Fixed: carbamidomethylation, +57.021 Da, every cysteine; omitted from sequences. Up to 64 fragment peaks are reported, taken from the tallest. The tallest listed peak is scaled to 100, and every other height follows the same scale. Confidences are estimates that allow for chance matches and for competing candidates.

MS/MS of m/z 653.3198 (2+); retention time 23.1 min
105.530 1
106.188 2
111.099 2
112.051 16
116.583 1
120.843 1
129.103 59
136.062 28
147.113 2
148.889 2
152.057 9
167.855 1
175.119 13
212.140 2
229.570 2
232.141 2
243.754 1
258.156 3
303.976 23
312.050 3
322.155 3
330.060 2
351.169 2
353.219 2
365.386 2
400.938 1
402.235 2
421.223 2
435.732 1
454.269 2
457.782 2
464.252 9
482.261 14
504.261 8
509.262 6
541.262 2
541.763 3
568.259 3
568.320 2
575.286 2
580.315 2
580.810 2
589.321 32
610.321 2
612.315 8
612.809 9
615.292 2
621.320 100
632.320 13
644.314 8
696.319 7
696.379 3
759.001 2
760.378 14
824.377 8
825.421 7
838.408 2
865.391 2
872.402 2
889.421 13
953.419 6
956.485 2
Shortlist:
1. (pyro)-QLKEQQM(ox)VM(ox)R (99%)
Calculated mass: 1304.6217 Da
Intensity explained: 49%
Bond coverage: 8 of 9
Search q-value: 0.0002
Assignments: parent-CH4SO++ = 621.320, y6-CH4SO = 760.378, b4 = 482.261, y5-CH4SO = 632.320, y7-CH4SO = 889.421, y1 = 175.119, b4-H2O = 464.252, y6 = 824.377, y4-CH4SO = 504.261, parent-H2O++ = 644.314, y5 = 696.319, y7 = 953.419, y8-CH4SO++ = 509.262, y2 = 322.155, y4 = 568.259, y2-CH4SO = 258.156, b5 = 610.321, y3 = 421.223, y8++ = 541.262, b3 = 353.219, a4 = 454.269

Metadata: The sample originates from Mus musculus. Sample details: material: brain hemisphere dissociated cells; genotype: wild type (R6/2 littermate); treatment: UV cross-linked (254 nm); extract: oligo(dT) pull-down of RNA-bound peptides; method: Q Exactive HF, C18 nanoLC, DDA. The protease used was trypsin. Fragment ions were generated by HCD.